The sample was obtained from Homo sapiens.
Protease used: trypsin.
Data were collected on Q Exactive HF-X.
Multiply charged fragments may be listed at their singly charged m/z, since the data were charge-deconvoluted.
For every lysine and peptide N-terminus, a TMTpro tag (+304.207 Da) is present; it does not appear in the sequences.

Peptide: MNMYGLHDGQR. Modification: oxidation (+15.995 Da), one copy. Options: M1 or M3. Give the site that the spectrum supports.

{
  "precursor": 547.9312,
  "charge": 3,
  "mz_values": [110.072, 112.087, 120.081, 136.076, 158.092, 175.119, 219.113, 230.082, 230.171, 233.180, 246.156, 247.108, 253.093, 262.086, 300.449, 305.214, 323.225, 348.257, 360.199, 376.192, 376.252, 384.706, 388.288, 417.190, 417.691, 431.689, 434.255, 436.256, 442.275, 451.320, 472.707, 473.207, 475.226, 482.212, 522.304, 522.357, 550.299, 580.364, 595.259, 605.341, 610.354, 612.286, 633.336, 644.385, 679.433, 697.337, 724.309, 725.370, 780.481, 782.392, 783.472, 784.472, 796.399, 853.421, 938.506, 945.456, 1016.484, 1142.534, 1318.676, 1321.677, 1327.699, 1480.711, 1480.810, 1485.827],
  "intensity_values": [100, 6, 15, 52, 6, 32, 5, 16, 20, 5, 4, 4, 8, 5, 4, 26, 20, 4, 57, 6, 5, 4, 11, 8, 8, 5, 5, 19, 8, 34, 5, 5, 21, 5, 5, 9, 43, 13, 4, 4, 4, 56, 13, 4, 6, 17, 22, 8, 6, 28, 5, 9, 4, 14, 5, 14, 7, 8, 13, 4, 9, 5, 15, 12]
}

A fit to b1 at 436.256 and b2 at 550.299 is obtained with M3 and not with M1. The modified residue is M3: MNM(+15.99)YGLHDGQR.

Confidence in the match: high, 99%
Annotation: 110.072 imm. H, 360.199 y3, 612.286 y5, 136.076 imm. Y, 550.299 b2, 175.119 y1, 782.392 y7, 305.214 cleaved tag, 475.226 y4, 436.256 b1, 697.337 b3, 945.456 y8, 853.421 b5-CH4SO, 633.336 b3-CH4SO, 725.370 y6, 253.093 internal-HD, 1142.534 y10-CH4SO, 158.092 y1-NH3, 112.087 imm. R-NH3, 522.304 a2, 262.086 internal-NM(+15.99), 595.259 y5-NH3, 796.399 b4-CH4SO